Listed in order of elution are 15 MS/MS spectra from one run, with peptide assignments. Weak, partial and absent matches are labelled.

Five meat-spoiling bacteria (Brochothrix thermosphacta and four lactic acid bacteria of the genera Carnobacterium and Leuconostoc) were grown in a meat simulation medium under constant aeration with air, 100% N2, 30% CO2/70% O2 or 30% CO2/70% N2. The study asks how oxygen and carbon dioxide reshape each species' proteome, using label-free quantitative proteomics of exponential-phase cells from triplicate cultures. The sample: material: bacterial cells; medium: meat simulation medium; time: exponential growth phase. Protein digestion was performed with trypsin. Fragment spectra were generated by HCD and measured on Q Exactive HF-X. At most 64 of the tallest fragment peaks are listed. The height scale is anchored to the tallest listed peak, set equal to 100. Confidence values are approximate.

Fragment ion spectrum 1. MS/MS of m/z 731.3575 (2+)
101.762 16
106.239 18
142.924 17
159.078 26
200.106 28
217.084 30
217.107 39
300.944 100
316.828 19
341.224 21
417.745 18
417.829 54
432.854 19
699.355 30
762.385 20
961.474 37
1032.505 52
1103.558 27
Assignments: no assignments
Candidate sequences: no confident match

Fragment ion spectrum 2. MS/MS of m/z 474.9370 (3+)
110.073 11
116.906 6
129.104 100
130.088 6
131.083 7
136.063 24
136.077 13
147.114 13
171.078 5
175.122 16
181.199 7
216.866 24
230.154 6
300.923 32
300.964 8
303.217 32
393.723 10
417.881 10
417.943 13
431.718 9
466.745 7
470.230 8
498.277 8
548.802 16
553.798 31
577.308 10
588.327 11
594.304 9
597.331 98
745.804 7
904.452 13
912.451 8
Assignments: no assignments
Candidate sequences: unidentified

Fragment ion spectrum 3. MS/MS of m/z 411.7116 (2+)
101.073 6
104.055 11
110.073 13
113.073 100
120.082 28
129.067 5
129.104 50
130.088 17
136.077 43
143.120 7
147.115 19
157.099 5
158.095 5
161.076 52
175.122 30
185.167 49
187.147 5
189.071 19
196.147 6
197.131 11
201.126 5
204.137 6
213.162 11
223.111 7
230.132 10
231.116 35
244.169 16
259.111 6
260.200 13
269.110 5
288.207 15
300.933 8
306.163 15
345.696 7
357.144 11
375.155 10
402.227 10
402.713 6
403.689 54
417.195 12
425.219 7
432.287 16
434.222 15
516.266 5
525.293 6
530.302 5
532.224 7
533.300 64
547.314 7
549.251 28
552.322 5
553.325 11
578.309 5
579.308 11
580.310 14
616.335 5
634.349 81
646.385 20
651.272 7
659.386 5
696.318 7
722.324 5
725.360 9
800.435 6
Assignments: 147.115 = y1 +K, 260.200 = y2 +L, 432.287 = y4 +TA, 547.314 = y5 +D, 634.349 = y6 +S, 189.071 = b2 +GM, 129.104 = y1-H2O, 130.088 = y1-NH3, 616.335 = y6-H2O, 161.076 = a2, 375.155 = int(SDTA), 104.055 = imm. M
Candidate sequences: {"GMSDTALK": "90%"}
Modifications: none
Molecular formula: C33H59N9O13S
Explained intensity: 27%
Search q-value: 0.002

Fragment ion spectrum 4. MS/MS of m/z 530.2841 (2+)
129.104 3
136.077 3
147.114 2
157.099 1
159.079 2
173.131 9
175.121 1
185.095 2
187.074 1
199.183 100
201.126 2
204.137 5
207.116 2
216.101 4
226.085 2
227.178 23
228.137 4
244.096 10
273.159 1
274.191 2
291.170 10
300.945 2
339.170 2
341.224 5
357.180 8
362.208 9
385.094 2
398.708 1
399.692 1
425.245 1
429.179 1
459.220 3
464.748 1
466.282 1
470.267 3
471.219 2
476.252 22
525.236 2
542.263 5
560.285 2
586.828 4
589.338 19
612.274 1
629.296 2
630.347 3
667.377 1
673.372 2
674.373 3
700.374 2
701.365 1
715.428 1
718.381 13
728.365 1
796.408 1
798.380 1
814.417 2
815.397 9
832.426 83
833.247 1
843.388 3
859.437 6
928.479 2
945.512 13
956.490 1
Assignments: 175.121 = y1 +R, 274.191 = y2 +V, 560.285 = y5 +GND, 673.372 = y6 +I, 859.437 = y8 +GE, 201.126 = b2 +TV, 173.131 = a2
Candidate sequences: {"TVGEIGNDVR": "50%"}
Apparently also in the isolation window: IINEINASGK (2+), giving 147.114 = y1, 204.137 = y2, 227.178 = b2, 291.170 = y3, 341.224 = b3, 362.208 = y4, 470.267 = b4, 476.252 = y5, 589.338 = y6, 718.381 = y7, 832.426 = y8, 945.512 = y9

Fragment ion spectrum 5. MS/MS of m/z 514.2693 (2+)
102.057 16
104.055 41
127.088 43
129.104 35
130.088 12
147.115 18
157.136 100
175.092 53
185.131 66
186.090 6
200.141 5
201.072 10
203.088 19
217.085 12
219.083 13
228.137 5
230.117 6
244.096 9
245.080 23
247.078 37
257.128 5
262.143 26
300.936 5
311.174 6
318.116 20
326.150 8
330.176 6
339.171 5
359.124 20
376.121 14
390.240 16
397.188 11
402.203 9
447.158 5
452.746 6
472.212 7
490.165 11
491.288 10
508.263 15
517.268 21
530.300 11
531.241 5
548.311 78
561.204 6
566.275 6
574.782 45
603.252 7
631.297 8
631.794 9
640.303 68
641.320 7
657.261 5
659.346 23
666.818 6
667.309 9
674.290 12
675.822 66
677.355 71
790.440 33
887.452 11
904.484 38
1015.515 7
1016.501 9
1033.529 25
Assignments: no assignments
Candidate sequences: none found

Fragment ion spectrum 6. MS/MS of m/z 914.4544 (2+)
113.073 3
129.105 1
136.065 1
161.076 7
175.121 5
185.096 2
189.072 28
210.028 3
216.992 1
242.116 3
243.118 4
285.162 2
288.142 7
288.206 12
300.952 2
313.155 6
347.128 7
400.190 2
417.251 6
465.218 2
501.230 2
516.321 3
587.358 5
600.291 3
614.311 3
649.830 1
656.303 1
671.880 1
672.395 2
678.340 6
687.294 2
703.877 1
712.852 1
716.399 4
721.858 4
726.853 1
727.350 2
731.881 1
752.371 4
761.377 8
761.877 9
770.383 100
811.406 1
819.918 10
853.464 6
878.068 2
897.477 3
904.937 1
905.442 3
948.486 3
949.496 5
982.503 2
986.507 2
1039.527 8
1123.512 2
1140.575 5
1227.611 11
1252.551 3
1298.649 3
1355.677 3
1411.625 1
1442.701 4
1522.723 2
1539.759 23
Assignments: no assignments
Candidate sequences: unidentified

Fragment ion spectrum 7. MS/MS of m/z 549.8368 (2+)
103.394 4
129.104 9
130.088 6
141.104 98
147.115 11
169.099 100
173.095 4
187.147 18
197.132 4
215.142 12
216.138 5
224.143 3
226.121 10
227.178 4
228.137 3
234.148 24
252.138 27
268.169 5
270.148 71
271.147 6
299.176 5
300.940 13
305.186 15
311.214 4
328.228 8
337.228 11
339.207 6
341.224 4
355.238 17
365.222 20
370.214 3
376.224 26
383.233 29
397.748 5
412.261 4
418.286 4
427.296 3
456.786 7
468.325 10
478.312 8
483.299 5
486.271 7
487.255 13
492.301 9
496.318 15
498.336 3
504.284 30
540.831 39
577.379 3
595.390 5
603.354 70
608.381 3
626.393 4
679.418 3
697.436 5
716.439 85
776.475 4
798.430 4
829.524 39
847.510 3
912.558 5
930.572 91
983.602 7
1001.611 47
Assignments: 147.115 = y1 +K, 234.148 = y2 +S, 305.186 = y3 +A, 376.224 = y4 +A, 504.284 = y5 +Q, 603.354 = y6 +V, 716.439 = y7 +L, 829.524 = y8 +L, 930.572 = y9 +T, 1001.611 = y10 +A, 169.099 = b2 +PA, 270.148 = b3 +T, 383.233 = b4 +L, 496.318 = b5 +L, 595.390 = b6 +V, 129.104 = y1-H2O, 130.088 = y1-NH3, 216.138 = y2-H2O, 486.271 = y5-H2O, 487.255 = y5-NH3, 912.558 = y9-H2O, 456.786 = y9-H2O^2+, 983.602 = y10-H2O, 492.301 = y10-H2O^2+, 252.138 = b3-H2O, 365.222 = b4-H2O, 478.312 = b5-H2O, 577.379 = b6-H2O, 776.475 = b8-H2O, 847.510 = b9-H2O, 141.104 = a2, 355.238 = a4, 468.325 = a5, 540.831 = precursor-H2O^2+, 173.095 = int(AT), 187.147 = int(TL-CO), 197.132 = int(TL-H2O), 215.142 = int(TL), 227.178 = int(LL), 228.137 = int(VQ), 299.176 = int(VQA), 328.228 = int(TLL), 341.224 = int(LVQ), 370.214 = int(VQAA), 412.261 = int(LVQA), 427.296 = int(TLLV)
Candidate sequences: {"PATLLVQAASK": "90%"}
Modifications: none
Molecular formula: C49H87N13O15
Explained intensity: 91%

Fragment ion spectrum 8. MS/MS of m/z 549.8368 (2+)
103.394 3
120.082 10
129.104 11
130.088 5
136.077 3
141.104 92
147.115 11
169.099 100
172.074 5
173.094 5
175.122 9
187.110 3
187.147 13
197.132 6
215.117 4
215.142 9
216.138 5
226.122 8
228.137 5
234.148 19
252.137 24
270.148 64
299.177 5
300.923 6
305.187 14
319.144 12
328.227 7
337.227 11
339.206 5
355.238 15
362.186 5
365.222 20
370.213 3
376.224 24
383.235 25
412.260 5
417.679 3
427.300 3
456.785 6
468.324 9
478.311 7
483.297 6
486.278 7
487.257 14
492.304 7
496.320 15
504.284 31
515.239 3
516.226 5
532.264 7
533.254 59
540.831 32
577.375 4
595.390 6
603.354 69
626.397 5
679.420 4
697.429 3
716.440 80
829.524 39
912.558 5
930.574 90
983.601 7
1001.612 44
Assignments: 147.115 = y1 +K, 234.148 = y2 +S, 305.187 = y3 +A, 376.224 = y4 +A, 504.284 = y5 +Q, 603.354 = y6 +V, 716.440 = y7 +L, 829.524 = y8 +L, 930.574 = y9 +T, 1001.612 = y10 +A, 169.099 = b2 +PA, 270.148 = b3 +T, 383.235 = b4 +L, 496.320 = b5 +L, 595.390 = b6 +V, 129.104 = y1-H2O, 130.088 = y1-NH3, 216.138 = y2-H2O, 486.278 = y5-H2O, 487.257 = y5-NH3, 912.558 = y9-H2O, 456.785 = y9-H2O^2+, 983.601 = y10-H2O, 492.304 = y10-H2O^2+, 252.137 = b3-H2O, 365.222 = b4-H2O, 478.311 = b5-H2O, 577.375 = b6-H2O, 141.104 = a2, 355.238 = a4, 468.324 = a5, 540.831 = precursor-H2O^2+, 173.094 = int(AT), 187.147 = int(TL-CO), 197.132 = int(TL-H2O), 215.142 = int(TL), 228.137 = int(VQ), 299.177 = int(VQA), 328.227 = int(TLL), 370.213 = int(VQAA), 412.260 = int(LVQA), 427.300 = int(TLLV)
Candidate sequences: {"PATLLVQAASK": "90%"}
Modifications: none
Molecular formula: C49H87N13O15
Explained intensity: 84%

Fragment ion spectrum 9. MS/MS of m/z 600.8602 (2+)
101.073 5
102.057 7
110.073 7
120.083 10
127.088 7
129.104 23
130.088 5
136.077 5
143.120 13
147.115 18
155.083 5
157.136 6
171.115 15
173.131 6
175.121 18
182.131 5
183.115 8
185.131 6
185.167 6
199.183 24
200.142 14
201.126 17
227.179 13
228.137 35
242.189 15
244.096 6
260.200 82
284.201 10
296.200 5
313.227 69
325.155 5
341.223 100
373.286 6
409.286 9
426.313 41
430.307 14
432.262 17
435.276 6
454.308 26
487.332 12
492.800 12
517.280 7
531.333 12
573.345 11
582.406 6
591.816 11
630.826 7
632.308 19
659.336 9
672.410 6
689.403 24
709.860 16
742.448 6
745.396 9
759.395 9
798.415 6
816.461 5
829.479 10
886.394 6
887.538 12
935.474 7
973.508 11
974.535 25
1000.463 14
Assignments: 175.121 = y1 +R, 573.345 = y5, 672.410 = y6 +V, 974.535 = y9 +SSQ, 227.179 = b2 +IL, 296.200 = b3-H2O, 199.183 = a2, 101.073 = imm. Q, 102.057 = imm. E
Candidate sequences: {"ILSSQVGLEVR": "70%"}

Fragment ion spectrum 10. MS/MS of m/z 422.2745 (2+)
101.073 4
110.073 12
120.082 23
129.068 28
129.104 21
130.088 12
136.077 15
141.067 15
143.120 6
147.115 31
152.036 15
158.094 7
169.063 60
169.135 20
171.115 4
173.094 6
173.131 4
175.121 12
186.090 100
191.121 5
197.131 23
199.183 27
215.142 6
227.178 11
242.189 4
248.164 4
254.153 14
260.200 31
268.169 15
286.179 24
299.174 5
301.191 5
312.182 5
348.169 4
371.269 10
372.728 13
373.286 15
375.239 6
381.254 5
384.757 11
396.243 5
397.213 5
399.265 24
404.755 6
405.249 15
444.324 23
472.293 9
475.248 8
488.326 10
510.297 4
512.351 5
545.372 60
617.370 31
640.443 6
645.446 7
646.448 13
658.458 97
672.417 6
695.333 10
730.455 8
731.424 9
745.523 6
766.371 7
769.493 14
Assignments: 147.115 = y1 +K, 260.200 = y2 +L, 373.286 = y3 +L, 444.324 = y4 +A, 545.372 = y5 +T, 658.458 = y6 +L, 186.090 = b2 +GQ, 299.174 = b3 +L, 129.104 = y1-H2O, 130.088 = y1-NH3, 242.189 = y2-H2O, 640.443 = y6-H2O, 769.493 = y7-NH3, 384.757 = y7-H2O^2+, 169.063 = b2-NH3, 158.094 = a2, 173.094 = int(TA), 197.131 = int(LT-H2O), 199.183 = int(LL-CO), 215.142 = int(LT), 227.178 = int(LL), 268.169 = int(LTA-H2O), 286.179 = int(LTA), 399.265 = int(LTAL), 101.073 = imm. Q
Candidate sequences: {"GQLTALLK": "95%"}
Modifications: none
Molecular formula: C38H70N10O11
Explained intensity: 62%
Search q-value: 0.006

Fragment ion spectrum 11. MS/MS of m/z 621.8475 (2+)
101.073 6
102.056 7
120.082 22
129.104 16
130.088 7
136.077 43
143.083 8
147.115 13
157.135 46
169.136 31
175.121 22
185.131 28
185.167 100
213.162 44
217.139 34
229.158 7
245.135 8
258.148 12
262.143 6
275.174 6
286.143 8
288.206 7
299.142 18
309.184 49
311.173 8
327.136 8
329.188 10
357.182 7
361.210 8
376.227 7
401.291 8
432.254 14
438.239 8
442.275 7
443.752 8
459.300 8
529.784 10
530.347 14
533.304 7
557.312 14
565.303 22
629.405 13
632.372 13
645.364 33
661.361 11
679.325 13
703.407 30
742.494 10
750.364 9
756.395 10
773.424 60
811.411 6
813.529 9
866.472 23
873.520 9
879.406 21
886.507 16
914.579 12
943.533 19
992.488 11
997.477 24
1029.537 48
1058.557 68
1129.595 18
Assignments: no assignments
Candidate sequences: none found

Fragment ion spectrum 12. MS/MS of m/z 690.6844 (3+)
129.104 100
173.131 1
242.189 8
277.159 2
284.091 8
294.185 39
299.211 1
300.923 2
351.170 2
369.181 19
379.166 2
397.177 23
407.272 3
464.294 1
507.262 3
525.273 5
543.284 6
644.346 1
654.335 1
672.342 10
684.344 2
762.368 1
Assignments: no assignments
Candidate sequences: no confident match

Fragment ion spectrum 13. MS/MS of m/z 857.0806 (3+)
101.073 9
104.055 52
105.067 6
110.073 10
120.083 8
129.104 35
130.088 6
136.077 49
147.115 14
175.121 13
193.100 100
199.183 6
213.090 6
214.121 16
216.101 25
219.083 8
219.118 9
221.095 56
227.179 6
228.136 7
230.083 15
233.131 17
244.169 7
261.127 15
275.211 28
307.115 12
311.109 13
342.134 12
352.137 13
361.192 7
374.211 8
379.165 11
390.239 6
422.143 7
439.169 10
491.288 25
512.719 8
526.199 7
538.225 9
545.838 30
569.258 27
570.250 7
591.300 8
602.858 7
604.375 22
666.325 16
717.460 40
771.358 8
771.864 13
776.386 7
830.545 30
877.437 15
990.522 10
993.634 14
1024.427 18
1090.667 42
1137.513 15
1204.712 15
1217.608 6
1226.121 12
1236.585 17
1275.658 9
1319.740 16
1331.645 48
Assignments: no assignments
Candidate sequences: unknown

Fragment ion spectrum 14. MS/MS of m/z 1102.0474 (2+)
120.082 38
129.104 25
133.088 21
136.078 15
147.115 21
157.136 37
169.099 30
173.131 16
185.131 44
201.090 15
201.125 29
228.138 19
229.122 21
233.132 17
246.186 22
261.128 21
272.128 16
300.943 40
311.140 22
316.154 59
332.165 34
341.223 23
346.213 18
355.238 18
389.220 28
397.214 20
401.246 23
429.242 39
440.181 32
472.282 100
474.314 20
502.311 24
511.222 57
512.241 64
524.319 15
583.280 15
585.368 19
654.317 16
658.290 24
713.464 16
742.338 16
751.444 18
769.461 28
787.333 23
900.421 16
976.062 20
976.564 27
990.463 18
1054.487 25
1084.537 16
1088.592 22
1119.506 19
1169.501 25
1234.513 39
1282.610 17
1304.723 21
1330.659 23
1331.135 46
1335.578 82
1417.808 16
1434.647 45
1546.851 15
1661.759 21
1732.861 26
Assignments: no assignments
Candidate sequences: unidentified

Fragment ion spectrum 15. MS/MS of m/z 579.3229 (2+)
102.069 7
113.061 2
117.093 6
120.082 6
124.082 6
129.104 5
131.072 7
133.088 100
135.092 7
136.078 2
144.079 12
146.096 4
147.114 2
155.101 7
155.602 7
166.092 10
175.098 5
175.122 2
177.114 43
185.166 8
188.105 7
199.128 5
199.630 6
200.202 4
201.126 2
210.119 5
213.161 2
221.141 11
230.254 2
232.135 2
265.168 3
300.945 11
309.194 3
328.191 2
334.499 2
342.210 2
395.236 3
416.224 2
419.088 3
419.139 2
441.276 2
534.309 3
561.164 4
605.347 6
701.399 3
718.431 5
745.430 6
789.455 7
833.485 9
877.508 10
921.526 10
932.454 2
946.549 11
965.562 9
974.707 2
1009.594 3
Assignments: no assignments
Candidate sequences: not identified